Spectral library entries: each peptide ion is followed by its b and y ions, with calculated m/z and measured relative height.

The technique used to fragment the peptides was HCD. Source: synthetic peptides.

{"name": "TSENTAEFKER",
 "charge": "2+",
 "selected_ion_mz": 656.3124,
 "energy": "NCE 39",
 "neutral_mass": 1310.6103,
 "peak_list": [[175.119, 68, "y1"], [189.087, 65, "b2"], [304.162, 31, "y2"], [318.130, 7, "b3"], [354.687, 2, "y5^2"], [390.206, 6, "y6^2"], [432.173, 6, "b4"], [432.257, 29, "y3"], [440.730, 9, "y7^2"], [497.751, 7, "y8^2"], [579.325, 86, "y4"], [605.789, 7, "y10^2"], [708.367, 72, "y5"], [779.405, 100, "y6"], [880.452, 63, "y7"], [994.495, 62, "y8"], [1123.538, 32, "y9"], [1210.570, 6, "y10"]]}

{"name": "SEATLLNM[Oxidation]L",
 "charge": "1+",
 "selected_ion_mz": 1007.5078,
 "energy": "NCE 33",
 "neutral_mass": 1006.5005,
 "peak_list": [[217.082, 37, "b2"], [279.137, 83, "y2"], [288.119, 46, "b3"], [389.167, 61, "b4"], [393.180, 100, "y3"], [502.251, 50, "b5"], [506.264, 37, "y4"], [615.335, 19, "b6"], [619.348, 11, "y5"], [720.396, 5, "y6"], [729.378, 8, "b7"], [791.433, 3, "y7"], [876.413, 13, "b8"]]}

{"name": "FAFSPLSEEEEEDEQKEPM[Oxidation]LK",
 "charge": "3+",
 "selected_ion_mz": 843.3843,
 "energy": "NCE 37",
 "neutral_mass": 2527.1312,
 "peak_list": [[147.113, 12, "y1"], [219.113, 100, "b2"], [260.197, 16, "y2"], [366.181, 14, "b3"], [381.215, 3, "y6^2"], [407.232, 6, "y3"], [445.244, 2, "y7^2"], [453.213, 6, "b4"], [504.285, 75, "y4"], [550.266, 1, "b5"], [633.328, 11, "y5"], [696.322, 2, "y11^2"], [760.843, 2, "y12^2"], [761.423, 10, "y6"], [889.885, 2, "y14^2"], [933.401, 8, "y15^2"], [989.944, 3, "y16^2"], [1018.524, 3, "y8"], [1038.470, 5, "y17^2"], [1133.551, 6, "y9"], [1262.593, 5, "y10"], [1391.636, 4, "y11"], [1520.678, 2, "y12"], [1649.721, 2, "y13"], [1865.796, 2, "y15"]]}

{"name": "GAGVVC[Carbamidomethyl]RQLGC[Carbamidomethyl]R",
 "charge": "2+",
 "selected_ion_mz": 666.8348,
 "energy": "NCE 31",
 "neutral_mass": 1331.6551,
 "peak_list": [[129.066, 11, "b2"], [175.119, 100, "y1"], [186.087, 57, "b3"], [285.156, 79, "b4"], [384.224, 12, "b5"], [392.171, 57, "y3"], [505.255, 23, "y4"], [633.314, 53, "y5"], [700.356, 26, "b7"], [828.414, 13, "b8"], [941.499, 49, "b9"], [998.520, 35, "b10"], [1158.551, 31, "b11"]]}